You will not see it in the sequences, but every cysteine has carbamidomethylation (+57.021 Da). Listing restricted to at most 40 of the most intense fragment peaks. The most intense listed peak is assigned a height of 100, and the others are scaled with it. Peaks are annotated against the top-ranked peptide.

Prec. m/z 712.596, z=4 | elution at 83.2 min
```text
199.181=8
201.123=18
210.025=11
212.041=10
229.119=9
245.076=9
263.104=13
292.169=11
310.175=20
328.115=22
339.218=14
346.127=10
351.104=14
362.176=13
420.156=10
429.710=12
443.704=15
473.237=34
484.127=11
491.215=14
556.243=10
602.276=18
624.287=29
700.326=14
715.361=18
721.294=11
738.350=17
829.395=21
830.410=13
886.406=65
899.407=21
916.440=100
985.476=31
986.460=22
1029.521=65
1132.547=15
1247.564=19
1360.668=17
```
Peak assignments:
m/z 310.175: y2 +YK
m/z 473.237: y3 +Y
m/z 602.276: y4 +E
m/z 715.361: y5 +I
m/z 829.395: y6 +N
m/z 916.440: y7 +S
m/z 1029.521: y8 +L
m/z 700.326: b8
m/z 886.406: b9 +W
m/z 443.704: b9 2+
m/z 985.476: b10 +V
m/z 1132.547: b11 +F
m/z 1247.564: b12 +D
m/z 624.287: b12 2+
m/z 1360.668: b13 +I
m/z 738.350: b14 2+ +D
m/z 899.407: y7-NH3
m/z 201.123: int LS
m/z 229.119: int DI
m/z 245.076: int DE
m/z 263.104: int FD
m/z 491.215: int FDID
Possible peptides:
  VGGDGKDAWVFDIDETLLSNIEYYK (99%)
Elemental formula: C130H191N29O43; Theoretical neutral mass: 2846.3651 Da; Share of listed intensity explained: 74%; Cleavages seen: 14 of 24; Precursor neutral mass: 2846.355 Da; Residues the ladder does not order: V1-A8, E15-L17, Y24-K25

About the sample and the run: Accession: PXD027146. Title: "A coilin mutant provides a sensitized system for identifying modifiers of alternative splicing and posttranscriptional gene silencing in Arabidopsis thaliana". Organism of origin: Arabidopsis thaliana. Digest: trypsin. Spectra from Q Exactive, fragmentation method HCD.